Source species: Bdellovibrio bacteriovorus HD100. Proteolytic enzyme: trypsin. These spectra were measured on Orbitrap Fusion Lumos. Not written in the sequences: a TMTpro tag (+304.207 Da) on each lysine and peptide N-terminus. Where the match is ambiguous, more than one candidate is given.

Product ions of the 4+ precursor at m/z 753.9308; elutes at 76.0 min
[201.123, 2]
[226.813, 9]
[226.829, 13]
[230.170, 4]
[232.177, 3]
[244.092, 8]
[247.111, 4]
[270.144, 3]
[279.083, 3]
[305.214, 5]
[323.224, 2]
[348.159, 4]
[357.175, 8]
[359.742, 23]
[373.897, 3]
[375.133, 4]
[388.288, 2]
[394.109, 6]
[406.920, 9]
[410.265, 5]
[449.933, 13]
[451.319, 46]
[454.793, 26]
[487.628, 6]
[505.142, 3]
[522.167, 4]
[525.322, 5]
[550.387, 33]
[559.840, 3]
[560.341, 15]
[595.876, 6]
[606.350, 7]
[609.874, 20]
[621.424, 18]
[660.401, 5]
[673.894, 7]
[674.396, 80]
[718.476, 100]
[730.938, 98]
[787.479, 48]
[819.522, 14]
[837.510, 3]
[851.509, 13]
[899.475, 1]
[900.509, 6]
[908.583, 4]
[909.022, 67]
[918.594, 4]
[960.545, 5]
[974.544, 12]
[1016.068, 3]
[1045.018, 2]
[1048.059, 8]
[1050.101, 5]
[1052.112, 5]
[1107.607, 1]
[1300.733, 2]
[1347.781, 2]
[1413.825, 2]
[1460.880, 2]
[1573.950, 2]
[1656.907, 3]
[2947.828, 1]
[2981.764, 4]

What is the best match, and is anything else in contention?
#1 GNKPNVELIQDMM[Oxidation]VTPAVK: 0.85
#2 GNKPNVELIQDM[Oxidation]MVTPAVK: 0.10
Localization is not certain.

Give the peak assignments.
| m/z | ion |
|---|---|
| 718.476 | y4+ |
| 730.938 | b8++ |
| 674.396 | b7++ |
| 909.022 | b11++ |
| 787.479 | b9++ |
| 451.319 | y1+ |
| 550.387 | y2+ |
| 454.793 | b3++ |
| 359.742 | y4++ |
| 609.874 | b6++ |
| 621.424 | y3+ |
| 560.341 | b5++ |
| 819.522 | y5+ |
| 851.509 | b10++ |
| 974.544 | b12++ |
| 244.092 | internal QD |
| 357.175 | internal IQD |
| 1048.059 | b13++ |
| 900.509 | b11-NH3++ |
| 394.109 | internal DMM[Oxidation] |
| 305.214 | tag ion |
| 410.265 | y5++ |
| 908.583 | b3+ |
| 522.167 | internal QDMM[Oxidation] |
| 918.594 | y6+ |
| 375.133 | internal QDM |
| 348.159 | internal M[Oxidation]VT |
| 247.111 | internal M[Oxidation]V |
| 279.083 | internal MM[Oxidation] |
| 270.144 | internal TPA |
| 201.123 | internal VT |
| 1460.880 | b8+ |
| 1347.781 | b7+ |
| 1573.950 | b9+ |

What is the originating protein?
Cytochrome c domain-containing protein (Bd1611, Q6MML6), residues 28 to 46.

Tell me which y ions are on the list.
y1, y2, y3, y4, y5 and y6.

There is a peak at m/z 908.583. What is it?
The annotation at m/z 908.583 is b3+, which stands for the first 3 residues (GNK), charge 1+.

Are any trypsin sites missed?
None were missed.